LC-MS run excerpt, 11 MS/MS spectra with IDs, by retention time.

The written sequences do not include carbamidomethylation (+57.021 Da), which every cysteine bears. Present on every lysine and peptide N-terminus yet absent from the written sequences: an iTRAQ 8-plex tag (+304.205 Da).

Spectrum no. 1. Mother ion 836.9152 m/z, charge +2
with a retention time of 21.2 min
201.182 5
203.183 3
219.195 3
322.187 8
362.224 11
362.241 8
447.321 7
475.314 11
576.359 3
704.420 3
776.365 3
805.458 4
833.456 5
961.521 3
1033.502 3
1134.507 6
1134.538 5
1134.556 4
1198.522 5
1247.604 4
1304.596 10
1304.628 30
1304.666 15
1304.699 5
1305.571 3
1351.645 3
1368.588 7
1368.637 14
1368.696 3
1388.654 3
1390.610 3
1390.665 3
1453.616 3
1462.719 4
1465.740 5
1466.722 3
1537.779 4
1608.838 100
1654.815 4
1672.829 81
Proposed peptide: GITQEQM[Oxidation]NEFR
Chance of being right: 90%
Matched intensity: 37%
Bond coverage: 7 of 10
Precursor neutral mass: 1671.816 Da
Peak assignments:
322.187 → y2
1198.522 → y9
362.241 → b1
475.314 → b2
576.359 → b3
704.420 → b4
833.456 → b5
961.521 → b6
1351.645 → b9
776.365 → y6-CH4SO
1134.507 → y9-CH4SO
1247.604 → y10-CH4SO
447.321 → a2
1672.829 → prec

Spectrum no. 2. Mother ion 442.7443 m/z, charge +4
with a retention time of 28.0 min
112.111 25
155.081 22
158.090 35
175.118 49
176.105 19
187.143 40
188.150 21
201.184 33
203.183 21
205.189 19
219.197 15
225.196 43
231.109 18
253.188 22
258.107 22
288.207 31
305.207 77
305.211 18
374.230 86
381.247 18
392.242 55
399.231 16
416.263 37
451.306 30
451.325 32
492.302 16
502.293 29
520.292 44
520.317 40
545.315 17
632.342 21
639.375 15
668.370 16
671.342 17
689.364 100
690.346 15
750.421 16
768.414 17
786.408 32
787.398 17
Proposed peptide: SQFTITPGSEQIR
Chance of being right: 99%
Matched intensity: 45%
Bond coverage: 8 of 12
Precursor neutral mass: 1766.948 Da
Peak assignments:
175.118 → y1
288.207 → y2
416.263 → y3
632.342 → y5
689.364 → y6
786.408 → y7
392.242 → b1
768.414 → b4
158.090 → y1-NH3
399.231 → y3-NH3
671.342 → y6-H2O
502.293 → b2-H2O
750.421 → b4-H2O
492.302 → a2
639.375 → a3
155.081 → int. PG
258.107 → int. EQ
305.211 → intact tag

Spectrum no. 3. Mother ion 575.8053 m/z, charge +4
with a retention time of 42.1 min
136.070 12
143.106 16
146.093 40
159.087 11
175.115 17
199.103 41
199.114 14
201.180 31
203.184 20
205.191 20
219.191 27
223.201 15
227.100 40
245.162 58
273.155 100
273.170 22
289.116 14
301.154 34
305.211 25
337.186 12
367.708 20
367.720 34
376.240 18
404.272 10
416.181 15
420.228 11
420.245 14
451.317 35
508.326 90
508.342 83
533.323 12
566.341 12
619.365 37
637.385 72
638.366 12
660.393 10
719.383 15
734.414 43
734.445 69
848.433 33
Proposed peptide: DLADELALVDVM[Oxidation]EDK
Chance of being right: 90%
Matched intensity: 12%
Bond coverage: 6 of 14
Precursor neutral mass: 2299.192 Da
Peak assignments:
451.317 → y1
566.341 → y2
420.245 → b1
533.323 → b2
719.383 → b4
848.433 → b5
305.211 → intact tag

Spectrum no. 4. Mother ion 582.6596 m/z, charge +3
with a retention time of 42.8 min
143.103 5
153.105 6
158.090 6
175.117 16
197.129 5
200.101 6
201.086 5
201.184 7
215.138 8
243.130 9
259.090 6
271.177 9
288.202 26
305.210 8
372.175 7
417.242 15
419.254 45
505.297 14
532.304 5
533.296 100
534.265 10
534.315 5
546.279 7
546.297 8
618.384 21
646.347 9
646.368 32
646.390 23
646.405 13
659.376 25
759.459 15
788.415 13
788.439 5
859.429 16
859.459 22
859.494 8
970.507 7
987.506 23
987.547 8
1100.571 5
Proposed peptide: NNLLQAELEELR
Chance of being right: 99%
Matched intensity: 71%
Bond coverage: 11 of 11
Precursor neutral mass: 1744.957 Da
Peak assignments:
175.117 → y1
288.202 → y2
417.242 → y3
546.297 → y4
659.376 → y5
788.415 → y6
859.459 → y7
987.506 → y8
419.254 → b1
533.296 → b2
646.390 → b3
759.459 → b4
158.090 → y1-NH3
271.177 → y2-NH3
505.297 → a2
618.384 → a3
200.101 → int. QA
201.086 → int. AE
259.090 → int. EE
372.175 → int. ELE
305.210 → intact tag

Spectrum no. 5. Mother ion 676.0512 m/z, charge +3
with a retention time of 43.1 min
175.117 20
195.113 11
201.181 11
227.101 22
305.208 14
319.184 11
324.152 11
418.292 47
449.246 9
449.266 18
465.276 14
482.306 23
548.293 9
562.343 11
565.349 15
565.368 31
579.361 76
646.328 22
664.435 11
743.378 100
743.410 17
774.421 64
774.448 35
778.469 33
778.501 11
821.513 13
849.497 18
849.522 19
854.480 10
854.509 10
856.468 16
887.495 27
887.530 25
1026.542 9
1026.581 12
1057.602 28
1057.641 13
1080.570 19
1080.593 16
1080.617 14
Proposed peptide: LFVGGAPPEFQPPPLR
Chance of being right: 99%
Matched intensity: 36%
Bond coverage: 10 of 15
Precursor neutral mass: 2025.132 Da
Peak assignments:
175.117 → y1
482.306 → y4
579.361 → y5
854.480 → y7
1080.593 → y9
418.292 → b1
565.368 → b2
664.435 → b3
778.469 → b5
849.522 → b6
465.276 → y4-NH3
562.343 → y5-NH3
821.513 → a6

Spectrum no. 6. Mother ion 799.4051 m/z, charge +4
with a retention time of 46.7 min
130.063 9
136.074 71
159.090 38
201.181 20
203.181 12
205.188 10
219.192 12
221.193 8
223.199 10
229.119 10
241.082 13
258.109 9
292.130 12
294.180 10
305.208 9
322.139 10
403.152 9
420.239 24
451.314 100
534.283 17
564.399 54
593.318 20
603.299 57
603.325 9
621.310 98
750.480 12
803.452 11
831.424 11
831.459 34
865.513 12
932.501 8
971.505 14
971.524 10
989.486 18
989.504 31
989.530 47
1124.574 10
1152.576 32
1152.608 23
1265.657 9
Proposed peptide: DGGSPITGYLVEYQEEGTEDWIK
Chance of being right: 99%
Matched intensity: 77%
Bond coverage: 13 of 22
Precursor neutral mass: 3193.591 Da
Peak assignments:
451.314 → y1
564.399 → y2
750.480 → y3
865.513 → y4
1152.608 → y7
420.239 → b1
534.283 → b3
621.310 → b4
831.459 → b6
932.501 → b7
989.530 → b8
1152.576 → b9
1265.657 → b10
603.299 → b4-H2O
971.505 → b8-H2O
593.318 → a4
803.452 → a6
229.119 → int. VE
258.109 → int. QE
292.130 → int. YQ
322.139 → int. TGY
136.074 → immonium Y
159.090 → immonium W

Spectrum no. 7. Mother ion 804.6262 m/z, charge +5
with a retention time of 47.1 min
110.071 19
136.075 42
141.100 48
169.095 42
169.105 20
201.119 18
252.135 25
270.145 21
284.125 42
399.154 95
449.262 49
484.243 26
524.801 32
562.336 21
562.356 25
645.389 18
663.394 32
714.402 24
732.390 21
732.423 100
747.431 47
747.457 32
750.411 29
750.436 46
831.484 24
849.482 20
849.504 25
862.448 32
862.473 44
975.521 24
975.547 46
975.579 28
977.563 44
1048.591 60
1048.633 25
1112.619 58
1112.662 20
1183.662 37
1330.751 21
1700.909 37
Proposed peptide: GSITSVQAIYVPADDLTDPAPATTFAHLDATTVLSR
Chance of being right: 90%
Matched intensity: 66%
Bond coverage: 13 of 35
Precursor neutral mass: 4018.095 Da
Peak assignments:
747.431 → y7
862.473 → y8
975.547 → y9
1112.619 → y10
1183.662 → y11
1700.909 → y16
449.262 → b2
562.356 → b3
663.394 → b4
750.436 → b5
849.504 → b6
977.563 → b7
1048.591 → b8
645.389 → b4-H2O
732.423 → b5-H2O
831.484 → b6-H2O
252.135 → int. PAT-H2O
270.145 → int. PAT
284.125 → int. PAD
399.154 → int. PADD
110.071 → immonium H
136.075 → immonium Y

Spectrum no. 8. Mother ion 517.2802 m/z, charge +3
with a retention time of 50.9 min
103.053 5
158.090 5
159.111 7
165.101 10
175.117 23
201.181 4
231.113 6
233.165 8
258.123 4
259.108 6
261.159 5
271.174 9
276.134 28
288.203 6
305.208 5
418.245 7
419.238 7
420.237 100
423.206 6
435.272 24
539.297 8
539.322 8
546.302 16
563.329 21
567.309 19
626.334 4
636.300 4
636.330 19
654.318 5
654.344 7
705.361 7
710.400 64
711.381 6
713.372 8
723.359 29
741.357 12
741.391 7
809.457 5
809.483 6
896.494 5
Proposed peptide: DFSSVFQFLR
Chance of being right: 99%
Matched intensity: 77%
Bond coverage: 9 of 9
Precursor neutral mass: 1548.819 Da
Peak assignments:
175.117 → y1
288.203 → y2
435.272 → y3
563.329 → y4
710.400 → y5
809.457 → y6
896.494 → y7
420.237 → b1
567.309 → b2
654.344 → b3
158.090 → y1-NH3
271.174 → y2-NH3
418.245 → y3-NH3
546.302 → y4-NH3
636.330 → b3-H2O
723.359 → b4-H2O
539.322 → a2
626.334 → a3
233.165 → int. FL-CO
261.159 → int. FL
276.134 → int. FQ

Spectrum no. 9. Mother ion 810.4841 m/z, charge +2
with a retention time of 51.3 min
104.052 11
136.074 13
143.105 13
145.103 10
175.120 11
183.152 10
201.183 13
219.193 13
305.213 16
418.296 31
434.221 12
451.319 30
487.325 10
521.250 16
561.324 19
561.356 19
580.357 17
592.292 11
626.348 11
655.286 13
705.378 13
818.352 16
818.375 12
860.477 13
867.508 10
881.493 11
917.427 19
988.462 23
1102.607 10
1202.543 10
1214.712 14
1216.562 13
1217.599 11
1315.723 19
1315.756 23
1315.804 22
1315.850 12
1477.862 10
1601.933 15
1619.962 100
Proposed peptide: TLQLALDLVSSR
Chance of being right: 90%
Matched intensity: 26%
Bond coverage: 4 of 11
Precursor neutral mass: 1618.954 Da
Peak assignments:
175.120 → y1
561.324 → y5
860.477 → y8
1214.712 → y11
1619.962 → prec
305.213 → intact tag

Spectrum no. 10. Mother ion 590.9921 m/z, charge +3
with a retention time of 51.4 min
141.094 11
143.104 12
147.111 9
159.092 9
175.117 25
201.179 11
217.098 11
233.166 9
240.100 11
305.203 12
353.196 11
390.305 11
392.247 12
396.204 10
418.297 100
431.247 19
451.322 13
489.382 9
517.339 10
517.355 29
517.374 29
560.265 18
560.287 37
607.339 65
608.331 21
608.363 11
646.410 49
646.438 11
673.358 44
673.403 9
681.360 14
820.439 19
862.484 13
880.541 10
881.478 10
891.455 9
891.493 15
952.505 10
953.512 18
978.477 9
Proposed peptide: LVEFSAFLEQQR
Chance of being right: 99%
Matched intensity: 44%
Bond coverage: 8 of 11
Precursor neutral mass: 1769.954 Da
Peak assignments:
175.117 → y1
560.287 → y4
673.358 → y5
820.439 → y6
891.455 → y7
418.297 → b1
517.374 → b2
646.410 → b3
862.484 → b5-H2O
390.305 → a1

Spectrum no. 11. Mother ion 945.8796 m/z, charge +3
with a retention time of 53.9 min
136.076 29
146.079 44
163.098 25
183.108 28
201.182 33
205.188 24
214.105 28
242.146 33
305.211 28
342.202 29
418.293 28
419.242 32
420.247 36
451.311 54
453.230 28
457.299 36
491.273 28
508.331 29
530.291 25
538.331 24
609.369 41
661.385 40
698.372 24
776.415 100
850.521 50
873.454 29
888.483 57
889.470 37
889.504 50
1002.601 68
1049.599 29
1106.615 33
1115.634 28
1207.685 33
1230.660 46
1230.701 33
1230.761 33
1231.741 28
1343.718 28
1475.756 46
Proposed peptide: DLGADIILDIATLTGAQGIATGK
Chance of being right: 90%
Matched intensity: 33%
Bond coverage: 9 of 22
Precursor neutral mass: 2834.617 Da
Peak assignments:
451.311 → y1
508.331 → y2
850.521 → y6
1207.685 → y10
420.247 → b1
661.385 → b4
776.415 → b5
889.504 → b6
1230.701 → b9
342.202 → int. DII
305.211 → intact tag

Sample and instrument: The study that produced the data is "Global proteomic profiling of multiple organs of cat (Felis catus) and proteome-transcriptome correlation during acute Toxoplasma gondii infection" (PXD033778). The sample was obtained from Felis catus. Digestion protease: trypsin. What were the spectra measured on? TripleTOF 5600.